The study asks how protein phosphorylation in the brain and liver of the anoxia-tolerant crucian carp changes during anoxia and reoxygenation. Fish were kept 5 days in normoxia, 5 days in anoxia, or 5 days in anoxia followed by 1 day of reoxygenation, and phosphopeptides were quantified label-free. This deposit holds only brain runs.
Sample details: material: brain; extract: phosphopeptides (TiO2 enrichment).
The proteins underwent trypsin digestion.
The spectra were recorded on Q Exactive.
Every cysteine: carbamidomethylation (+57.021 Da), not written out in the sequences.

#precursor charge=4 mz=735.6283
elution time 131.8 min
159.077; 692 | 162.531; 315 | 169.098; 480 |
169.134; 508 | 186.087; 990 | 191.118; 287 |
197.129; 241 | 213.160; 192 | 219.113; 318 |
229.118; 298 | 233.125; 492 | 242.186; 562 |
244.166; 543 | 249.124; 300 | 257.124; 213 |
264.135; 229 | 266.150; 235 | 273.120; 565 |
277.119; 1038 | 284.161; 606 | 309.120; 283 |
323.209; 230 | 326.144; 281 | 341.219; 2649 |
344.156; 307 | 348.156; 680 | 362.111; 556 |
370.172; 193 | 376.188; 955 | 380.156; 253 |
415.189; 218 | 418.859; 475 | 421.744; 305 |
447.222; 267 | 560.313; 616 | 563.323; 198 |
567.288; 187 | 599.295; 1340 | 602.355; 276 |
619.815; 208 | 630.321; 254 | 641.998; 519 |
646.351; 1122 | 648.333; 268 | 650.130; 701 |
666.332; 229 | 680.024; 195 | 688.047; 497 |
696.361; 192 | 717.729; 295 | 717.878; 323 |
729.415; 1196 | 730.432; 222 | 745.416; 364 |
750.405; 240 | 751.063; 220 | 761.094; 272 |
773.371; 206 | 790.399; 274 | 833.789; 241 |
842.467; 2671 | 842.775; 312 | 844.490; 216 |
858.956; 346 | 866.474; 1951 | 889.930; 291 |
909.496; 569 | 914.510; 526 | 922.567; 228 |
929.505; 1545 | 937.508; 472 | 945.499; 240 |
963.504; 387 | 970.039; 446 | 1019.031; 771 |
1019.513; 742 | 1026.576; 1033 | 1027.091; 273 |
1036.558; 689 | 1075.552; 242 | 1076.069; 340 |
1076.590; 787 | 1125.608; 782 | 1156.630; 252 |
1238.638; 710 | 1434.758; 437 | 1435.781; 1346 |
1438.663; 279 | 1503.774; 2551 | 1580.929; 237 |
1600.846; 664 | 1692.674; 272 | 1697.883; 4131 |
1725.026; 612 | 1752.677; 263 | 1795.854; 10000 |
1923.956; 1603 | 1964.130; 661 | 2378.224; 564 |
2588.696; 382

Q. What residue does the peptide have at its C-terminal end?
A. K = lysine.

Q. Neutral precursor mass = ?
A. (m/z − 1.00728) × 4 = 2938.484 Da.

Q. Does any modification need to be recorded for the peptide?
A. Modified: yes (phosphorylation on S14).

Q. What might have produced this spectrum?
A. ASGQAFEVILKPPS(ph)PVSDVAHSITSPPK, probability 99%

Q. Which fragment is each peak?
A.
y17	1795.854
y17-H3PO4	1697.883
y3	341.219
y15-H3PO4	1503.774
y8	866.474
y18	1923.956
y17 3+	599.295
y7	729.415
FE internal	277.119
y20-H3PO4 2+	1026.576
GQ internal	186.087
FEV internal	376.188
y19 2+	1019.031
y12	1238.638
b2	159.077
AFE internal	348.156
y16-H3PO4	1600.846
PVS internal	284.161
SGQ internal	273.120
y22	2378.224
LK internal	242.186
PPS(ph) internal	362.111
y2	244.166
y18 3+	641.998
PV-CO internal	169.134
y9	937.508
y19-H3PO4 2+	970.039
y14	1434.758
y14 2+	717.878
AF internal	219.113
b4	344.156
FE-CO internal	249.124
EV internal	229.118
y17-NH3 2+	889.930
AF-CO internal	191.118
b4-H2O	326.144
AFEV internal	447.222
y20 2+	1075.552
PV internal	197.129
y21 3+	750.405
PVS-H2O internal	266.150
y3-H2O	323.209
b5	415.189
GQA internal	257.124
y12 2+	619.815
VI internal	213.160

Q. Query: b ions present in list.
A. b2, b4 and b5.

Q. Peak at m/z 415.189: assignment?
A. The peak at m/z 415.189 belongs to b5, i.e. the first 5 residues (ASGQA), charge 1+.